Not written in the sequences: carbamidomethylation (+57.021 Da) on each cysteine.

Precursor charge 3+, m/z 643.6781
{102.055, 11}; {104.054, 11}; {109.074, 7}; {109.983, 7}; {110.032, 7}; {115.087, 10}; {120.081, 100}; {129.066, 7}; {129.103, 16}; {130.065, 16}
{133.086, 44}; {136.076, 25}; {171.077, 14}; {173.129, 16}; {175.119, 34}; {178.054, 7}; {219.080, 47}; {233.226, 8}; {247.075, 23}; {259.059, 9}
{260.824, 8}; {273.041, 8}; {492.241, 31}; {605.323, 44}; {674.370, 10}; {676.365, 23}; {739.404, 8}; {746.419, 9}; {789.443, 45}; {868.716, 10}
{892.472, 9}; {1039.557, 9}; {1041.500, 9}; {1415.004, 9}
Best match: EVESLLSDPAVLALSTER
Match probability: 90%
Could also be: none
Mods: none | Elemental formula: C83H141N21O31 | Theoretical neutral mass: 1928.0102 Da | Share of listed intensity explained: 30% | Bond coverage: 6 of 17 | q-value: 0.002 | Species: Trypanosoma brucei | Measured neutral mass: 1928.012 Da
Assigned peaks: a1 102.06 | y1 175.12 | y4 492.24 | y5 605.32 | y6 676.37 | y7 789.44 | b10 1041.50

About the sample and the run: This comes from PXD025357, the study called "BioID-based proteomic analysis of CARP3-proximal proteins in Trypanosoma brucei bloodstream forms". The sample under study is from Trypanosoma brucei. Experimental condition: material: cells; time: bloodstream form. The proteins were cleaved with trypsin. Measured on Q Exactive. Processing: isotope clusters collapsed and converted to charge 1; other peaks left as measured.